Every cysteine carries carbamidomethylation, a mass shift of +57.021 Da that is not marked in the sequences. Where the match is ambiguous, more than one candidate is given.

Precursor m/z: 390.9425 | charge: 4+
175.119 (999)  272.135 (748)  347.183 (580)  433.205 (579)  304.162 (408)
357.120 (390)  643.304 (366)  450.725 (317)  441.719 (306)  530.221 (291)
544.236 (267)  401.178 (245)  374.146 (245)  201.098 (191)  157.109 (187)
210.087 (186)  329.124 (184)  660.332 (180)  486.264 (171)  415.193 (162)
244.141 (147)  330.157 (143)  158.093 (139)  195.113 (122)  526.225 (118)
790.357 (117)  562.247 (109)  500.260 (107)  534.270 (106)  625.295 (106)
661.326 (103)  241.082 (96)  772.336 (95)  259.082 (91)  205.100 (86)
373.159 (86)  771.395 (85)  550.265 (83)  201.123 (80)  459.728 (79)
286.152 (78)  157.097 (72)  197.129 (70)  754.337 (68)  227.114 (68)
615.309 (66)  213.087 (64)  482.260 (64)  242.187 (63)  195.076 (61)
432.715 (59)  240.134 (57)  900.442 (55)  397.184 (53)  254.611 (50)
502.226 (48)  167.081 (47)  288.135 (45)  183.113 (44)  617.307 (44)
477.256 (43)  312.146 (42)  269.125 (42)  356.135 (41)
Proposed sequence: RN[Deamidated]EELKEVEEER
Chance of being right: 99%
Modifications: deamidation on N2; Precursor error: -1.2 ppm; Matched intensity: 58%; Bonds covered: 10 of 11; Source protein: DNA repair protein RAD50 (RAD50, Q92878); Residues: 1027-1038; Residues whose order the peaks leave open: R1-N2
Fragment ions: 175.119 = y1 | 304.162 = y2 | 433.205 = y3 | 562.247 = y4 | 790.357 = y6 | 459.728 = y7^2 | 272.135 = b2 | 401.178 = b3 | 530.221 = b4 | 643.304 = b5 | 771.395 = b6 | 900.442 = b7 | 450.725 = b7^2 | 500.260 = b8^2 | 157.109 = y1-H2O | 158.093 = y1-NH3 | 286.152 = y2-H2O | 415.193 = y3-H2O | 544.236 = y4-H2O | 625.295 = b5-H2O | 441.719 = b7-H2O^2 | 244.141 = a2 | 502.226 = a4 | 615.309 = a5 | 242.187 = int. LK

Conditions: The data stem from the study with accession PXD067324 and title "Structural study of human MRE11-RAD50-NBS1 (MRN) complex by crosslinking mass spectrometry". Origin (species): Homo sapiens. Recorded for this sample: material: purified recombinant MRN complex with ATM and DNA; strain: Expi293F (expression host); treatment: BS3 crosslinking with 80 bp dsDNA, ATP and ATM; extract: in-gel trypsin digest. Cleaved with trypsin. The peptides were measured on Orbitrap Exploris 480. These are deconvoluted peaks, so an ion of higher charge, the precursor included, can appear at its 1+ m/z.